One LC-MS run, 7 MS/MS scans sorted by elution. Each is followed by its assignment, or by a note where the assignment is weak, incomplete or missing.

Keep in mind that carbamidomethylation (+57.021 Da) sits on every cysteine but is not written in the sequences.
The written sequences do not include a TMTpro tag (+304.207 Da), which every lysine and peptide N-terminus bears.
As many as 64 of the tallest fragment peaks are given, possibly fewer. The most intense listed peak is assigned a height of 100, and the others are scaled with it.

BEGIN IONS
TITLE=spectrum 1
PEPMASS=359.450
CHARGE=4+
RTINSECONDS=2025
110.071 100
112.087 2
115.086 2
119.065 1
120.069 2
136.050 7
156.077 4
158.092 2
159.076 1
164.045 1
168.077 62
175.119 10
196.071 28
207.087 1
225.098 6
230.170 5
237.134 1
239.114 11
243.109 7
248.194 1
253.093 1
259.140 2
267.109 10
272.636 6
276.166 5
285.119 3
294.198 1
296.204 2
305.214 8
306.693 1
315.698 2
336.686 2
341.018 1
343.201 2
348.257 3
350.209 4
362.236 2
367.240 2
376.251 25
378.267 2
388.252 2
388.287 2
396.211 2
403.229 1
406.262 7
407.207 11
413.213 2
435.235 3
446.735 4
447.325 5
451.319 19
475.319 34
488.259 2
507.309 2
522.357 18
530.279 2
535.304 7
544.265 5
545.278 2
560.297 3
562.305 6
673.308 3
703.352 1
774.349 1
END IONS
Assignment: THTAERPYR, 0.80
Peaks accounted for:
imm. H 110.07
y1 175.12
intact tag 305.21
b1 406.26
y7^2 446.74
y3 435.24
y1-17 158.09
imm. R-17 112.09
a1 378.27
y6^2 396.21
y5-17 703.35

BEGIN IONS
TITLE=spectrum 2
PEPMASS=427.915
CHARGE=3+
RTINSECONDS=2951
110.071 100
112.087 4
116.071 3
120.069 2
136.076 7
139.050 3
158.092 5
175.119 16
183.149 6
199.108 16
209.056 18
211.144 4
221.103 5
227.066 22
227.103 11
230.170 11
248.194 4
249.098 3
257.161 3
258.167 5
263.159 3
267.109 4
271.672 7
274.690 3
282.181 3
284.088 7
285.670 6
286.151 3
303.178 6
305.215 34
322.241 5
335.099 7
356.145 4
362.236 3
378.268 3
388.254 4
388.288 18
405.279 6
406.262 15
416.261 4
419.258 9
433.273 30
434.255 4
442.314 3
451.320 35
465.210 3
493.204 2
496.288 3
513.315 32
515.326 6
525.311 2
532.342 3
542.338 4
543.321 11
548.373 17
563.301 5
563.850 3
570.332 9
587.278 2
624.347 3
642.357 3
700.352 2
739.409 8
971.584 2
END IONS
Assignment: THPEPLAGR, 0.90
Peaks accounted for:
imm. H 110.07
intact tag 305.22
y5 513.32
y1 175.12
b1 406.26
b2 543.32
y7 739.41
a2 515.33
y3 303.18
y1-17 158.09
y4 416.26
imm. R-17 112.09
y6 642.36
int(PLA) 282.18
y5^2 257.16
b2-18^2 263.16
y6-18 624.35
y5-17 496.29
a1 378.27
y3-17 286.15
b2-18 525.31

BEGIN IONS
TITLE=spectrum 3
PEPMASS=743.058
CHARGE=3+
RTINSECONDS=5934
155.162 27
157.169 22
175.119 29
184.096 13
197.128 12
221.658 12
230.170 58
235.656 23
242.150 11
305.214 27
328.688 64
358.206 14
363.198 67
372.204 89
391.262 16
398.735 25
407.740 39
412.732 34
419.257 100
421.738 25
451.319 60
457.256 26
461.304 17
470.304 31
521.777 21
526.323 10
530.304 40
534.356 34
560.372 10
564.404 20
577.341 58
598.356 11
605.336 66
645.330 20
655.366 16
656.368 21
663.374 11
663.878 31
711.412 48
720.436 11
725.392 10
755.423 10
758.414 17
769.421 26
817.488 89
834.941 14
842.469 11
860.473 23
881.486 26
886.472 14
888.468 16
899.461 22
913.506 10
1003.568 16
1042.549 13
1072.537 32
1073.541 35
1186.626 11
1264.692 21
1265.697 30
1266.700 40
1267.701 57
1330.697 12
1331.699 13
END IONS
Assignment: unknown

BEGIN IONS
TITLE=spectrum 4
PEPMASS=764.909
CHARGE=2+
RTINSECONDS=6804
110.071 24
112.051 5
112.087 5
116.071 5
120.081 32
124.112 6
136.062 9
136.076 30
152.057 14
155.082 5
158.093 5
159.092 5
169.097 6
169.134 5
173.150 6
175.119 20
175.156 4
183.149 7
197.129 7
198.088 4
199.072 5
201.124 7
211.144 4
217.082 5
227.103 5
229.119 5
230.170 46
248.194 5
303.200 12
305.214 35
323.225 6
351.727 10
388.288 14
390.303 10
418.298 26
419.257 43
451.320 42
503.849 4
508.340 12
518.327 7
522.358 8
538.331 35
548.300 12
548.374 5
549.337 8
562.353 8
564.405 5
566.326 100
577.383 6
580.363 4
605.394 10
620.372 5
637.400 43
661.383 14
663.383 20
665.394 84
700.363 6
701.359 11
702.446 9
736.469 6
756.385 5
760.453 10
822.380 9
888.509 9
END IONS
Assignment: no reliable match

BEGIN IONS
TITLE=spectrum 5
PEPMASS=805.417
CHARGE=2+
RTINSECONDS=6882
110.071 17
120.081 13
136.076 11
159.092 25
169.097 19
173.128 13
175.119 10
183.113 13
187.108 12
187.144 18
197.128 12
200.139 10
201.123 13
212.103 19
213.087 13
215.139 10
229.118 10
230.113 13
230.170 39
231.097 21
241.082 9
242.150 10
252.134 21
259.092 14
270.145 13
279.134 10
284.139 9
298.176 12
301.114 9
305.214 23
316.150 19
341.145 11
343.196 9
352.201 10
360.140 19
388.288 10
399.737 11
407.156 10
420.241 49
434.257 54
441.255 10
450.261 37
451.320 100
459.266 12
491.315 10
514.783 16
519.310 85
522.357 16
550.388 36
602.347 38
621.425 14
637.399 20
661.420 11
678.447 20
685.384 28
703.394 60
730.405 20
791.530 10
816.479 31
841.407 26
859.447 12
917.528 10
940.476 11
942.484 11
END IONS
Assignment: none found
A peptide near this m/z would explain some peaks: EPATITEEAVSIDVTQGDPATLQVK [z=4] - y1 451.32, y2 550.39, b3 602.35, y3 678.45, b4 703.39, y4 791.53, b5 816.48, b6 917.53

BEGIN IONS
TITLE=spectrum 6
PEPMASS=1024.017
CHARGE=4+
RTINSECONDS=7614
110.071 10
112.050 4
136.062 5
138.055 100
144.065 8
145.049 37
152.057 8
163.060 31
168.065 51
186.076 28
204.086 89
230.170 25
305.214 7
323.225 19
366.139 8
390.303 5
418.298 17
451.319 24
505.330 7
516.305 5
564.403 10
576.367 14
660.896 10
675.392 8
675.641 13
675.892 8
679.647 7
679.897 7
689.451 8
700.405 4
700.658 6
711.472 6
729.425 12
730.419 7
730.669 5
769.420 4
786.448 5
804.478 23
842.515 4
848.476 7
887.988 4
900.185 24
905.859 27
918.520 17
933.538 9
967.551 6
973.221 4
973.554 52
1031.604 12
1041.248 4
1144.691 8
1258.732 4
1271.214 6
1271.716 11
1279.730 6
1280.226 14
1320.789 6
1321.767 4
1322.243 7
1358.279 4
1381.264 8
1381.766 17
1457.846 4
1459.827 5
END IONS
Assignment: none found

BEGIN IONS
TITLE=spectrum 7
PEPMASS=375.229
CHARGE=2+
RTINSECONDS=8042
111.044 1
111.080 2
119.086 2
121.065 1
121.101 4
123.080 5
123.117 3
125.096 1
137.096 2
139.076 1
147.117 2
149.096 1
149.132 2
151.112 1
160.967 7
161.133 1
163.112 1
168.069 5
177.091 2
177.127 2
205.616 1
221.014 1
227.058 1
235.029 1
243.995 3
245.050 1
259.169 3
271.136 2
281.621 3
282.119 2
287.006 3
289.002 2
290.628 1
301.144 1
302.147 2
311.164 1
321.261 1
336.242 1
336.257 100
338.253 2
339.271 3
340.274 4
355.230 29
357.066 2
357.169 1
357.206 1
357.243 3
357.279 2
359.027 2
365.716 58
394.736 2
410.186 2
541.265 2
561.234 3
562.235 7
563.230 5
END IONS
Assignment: unassigned

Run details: Species of origin: Homo sapiens. Proteolysis: trypsin. Peptides were fragmented with HCD and the spectra were recorded on Orbitrap Exploris 480.